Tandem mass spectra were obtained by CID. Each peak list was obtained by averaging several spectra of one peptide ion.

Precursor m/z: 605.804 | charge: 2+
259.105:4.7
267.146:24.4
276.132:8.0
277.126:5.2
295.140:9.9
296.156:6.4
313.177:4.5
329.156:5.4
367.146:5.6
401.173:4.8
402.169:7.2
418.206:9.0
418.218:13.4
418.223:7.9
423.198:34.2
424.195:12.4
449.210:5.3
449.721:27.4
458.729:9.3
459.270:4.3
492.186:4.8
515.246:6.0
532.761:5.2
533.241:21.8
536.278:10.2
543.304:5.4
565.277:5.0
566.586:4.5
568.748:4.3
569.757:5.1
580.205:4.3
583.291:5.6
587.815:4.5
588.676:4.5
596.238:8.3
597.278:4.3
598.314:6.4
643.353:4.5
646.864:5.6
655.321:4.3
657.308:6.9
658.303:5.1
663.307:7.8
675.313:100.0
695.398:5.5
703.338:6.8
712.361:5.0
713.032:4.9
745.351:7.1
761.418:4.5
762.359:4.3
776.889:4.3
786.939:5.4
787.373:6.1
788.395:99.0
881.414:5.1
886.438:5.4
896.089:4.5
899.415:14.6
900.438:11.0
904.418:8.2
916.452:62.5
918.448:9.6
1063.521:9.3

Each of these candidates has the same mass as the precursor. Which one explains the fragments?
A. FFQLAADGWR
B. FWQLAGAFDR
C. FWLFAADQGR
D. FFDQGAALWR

Option A, FFQLAADGWR. In terms of matched b and y ions, the counts are 10 for A, 3 for B, 1 for C and 4 for D.

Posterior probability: 0.99
Fragment assignments:
ion	m/z
a2	267.146
int FQ	276.132
b2-H2O	277.126
b2	295.140
y6-H2O++	329.156
y3	418.218
b3	423.198
b3 M+1	424.195
y8-H2O++	449.721
y8++	458.729
y4	533.241
b4	536.278
parent-NH3++	597.278
y6-H2O	657.308
y6-H2O M+1	658.303
y6	675.313
y7	788.395
y8	916.452
y9	1063.521